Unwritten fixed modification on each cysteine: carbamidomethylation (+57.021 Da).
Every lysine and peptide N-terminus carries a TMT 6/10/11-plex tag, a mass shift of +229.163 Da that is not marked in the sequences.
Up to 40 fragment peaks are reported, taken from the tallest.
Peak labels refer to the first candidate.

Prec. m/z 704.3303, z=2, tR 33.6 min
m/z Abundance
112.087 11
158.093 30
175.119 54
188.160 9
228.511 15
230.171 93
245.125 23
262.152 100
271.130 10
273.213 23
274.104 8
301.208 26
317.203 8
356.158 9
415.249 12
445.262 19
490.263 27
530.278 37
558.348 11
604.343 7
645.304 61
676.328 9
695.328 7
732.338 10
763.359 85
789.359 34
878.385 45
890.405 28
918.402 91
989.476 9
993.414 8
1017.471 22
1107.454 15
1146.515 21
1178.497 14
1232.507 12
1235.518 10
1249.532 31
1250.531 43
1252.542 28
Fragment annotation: 175.119 is y1, 262.152 is y2, 490.263 is y4, 676.328 is y6, 763.359 is y7, 878.385 is y8, 993.414 is y9, 1107.454 is y10, 301.208 is b1, 415.249 is b2, 530.278 is b3, 645.304 is b4, 732.338 is b5, 789.359 is b6, 918.402 is b7, 1017.471 is b8, 1146.515 is b9, 158.093 is y1-17, 245.125 is y2-17, 273.213 is a1, 890.405 is a7, 989.476 is a8, 695.328 is prec-18^2, 274.104 is internal SGE, 112.087 is imm(R-17), 230.171 is whole tag
Interpretation: ANDDSGEVESR
Confidence: 99%
Chemical formula: C52[13C]4H91N16[15N]O25 | Calculated mass: 1406.6477 Da | Precursor mass error: -1.1 ppm | Backbone bonds with an ion: 10 of 10 | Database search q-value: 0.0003 | Protein: ATPase family gene 2 protein (AFG2, P32794) | Organism: Saccharomyces cerevisiae | Observed mass: 1406.646 Da | Order not shown by the fragments: none

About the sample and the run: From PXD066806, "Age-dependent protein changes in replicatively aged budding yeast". Taxonomy: Saccharomyces cerevisiae. The sample: strain: BY4743 (diploid); material: isolated nuclei. Proteins were cut into peptides with trypsin. Source instrument: Q Exactive.